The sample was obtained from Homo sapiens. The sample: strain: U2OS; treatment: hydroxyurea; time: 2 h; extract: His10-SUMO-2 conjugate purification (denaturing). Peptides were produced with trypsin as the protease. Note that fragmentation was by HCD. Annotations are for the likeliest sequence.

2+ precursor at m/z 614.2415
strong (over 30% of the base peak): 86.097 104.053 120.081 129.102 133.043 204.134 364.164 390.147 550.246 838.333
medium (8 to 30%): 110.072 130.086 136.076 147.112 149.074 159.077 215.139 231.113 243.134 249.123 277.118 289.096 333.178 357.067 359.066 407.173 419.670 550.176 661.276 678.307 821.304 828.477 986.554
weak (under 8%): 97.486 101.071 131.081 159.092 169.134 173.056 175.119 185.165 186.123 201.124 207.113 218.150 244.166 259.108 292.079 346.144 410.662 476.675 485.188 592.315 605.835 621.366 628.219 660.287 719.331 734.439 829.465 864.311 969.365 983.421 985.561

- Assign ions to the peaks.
  147.11: y1 +K; 204.13: y2 +G; 364.16: y3 +C[Carbamidomethyl]; 550.25: y4 +W; 678.31: y5 +Q; 838.33: y6 +C[Carbamidomethyl]; 419.67: y6^2+; 969.37: y7 +M; 485.19: y7^2+; 259.11: b2 +[Gln->pyro-Glu]-QF; 390.15: b3 +M; 550.18: b4 +C[Carbamidomethyl]; 864.31: b6 +QW; 129.10: y1-18; 130.09: y1-17; 186.12: y2-18; 661.28: y5-17; 821.30: y6-17; 476.68: y7-17^2+; 231.11: a2; 289.10: internal-C[Carbamidomethyl]Q; 292.08: internal-MC[Carbamidomethyl]; 101.07: immonium Q; 104.05: immonium M; 120.08: immonium F; 133.04: immonium C(cam); 159.09: immonium W

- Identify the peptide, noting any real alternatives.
  [Gln->pyro-Glu]-QFMC[Carbamidomethyl]QWC[Carbamidomethyl]GK (99%)

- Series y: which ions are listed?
  y1, y2, y3, y4, y5, y6 and y7.

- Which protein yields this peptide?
  Zinc finger protein 652 (ZNF652, Q9Y2D9), residues 412 to 420 (shared; other genes: 1).

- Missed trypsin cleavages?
  Missed sites: 0.